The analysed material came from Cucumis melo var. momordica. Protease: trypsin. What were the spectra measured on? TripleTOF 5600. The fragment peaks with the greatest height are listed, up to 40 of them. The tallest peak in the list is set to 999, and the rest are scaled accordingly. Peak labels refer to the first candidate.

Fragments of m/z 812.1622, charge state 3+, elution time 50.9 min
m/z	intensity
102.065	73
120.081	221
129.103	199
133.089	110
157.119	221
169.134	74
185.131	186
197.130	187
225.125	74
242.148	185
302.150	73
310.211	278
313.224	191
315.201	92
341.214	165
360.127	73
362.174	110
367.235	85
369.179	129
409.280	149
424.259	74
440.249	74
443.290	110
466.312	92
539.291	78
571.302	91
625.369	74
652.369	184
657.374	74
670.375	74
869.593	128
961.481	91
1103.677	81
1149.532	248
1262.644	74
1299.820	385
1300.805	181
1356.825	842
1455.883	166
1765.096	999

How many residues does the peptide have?
Number of residues: 24.

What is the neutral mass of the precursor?
2433.465 Da [(m/z − 1.00728) × 3].

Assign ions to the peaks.
315.201 is y3; 443.290 is y4; 869.593 is y8; 1103.677 is y10; 1299.820 is y12; 1356.825 is y13; 1455.883 is y14; 1765.096 is y17; 185.131 is b2; 242.148 is b3; 341.214 is b4; 571.302 is b6; 670.375 is b7; 129.103 is y1-18; 652.369 is b7-18; 313.224 is a4; 310.211 is int PVL; 367.235 is int LVGP; 409.280 is int VPVL; 120.081 is immonium F

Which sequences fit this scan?
ALGVETVPVLVGPVSFLLLSKPAK
Confidence: near certain

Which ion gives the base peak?
m/z 1765.096 is labelled y17, which refers to the last 17 residues (PVLVGPVSFLLLSKPAK), charge 1+.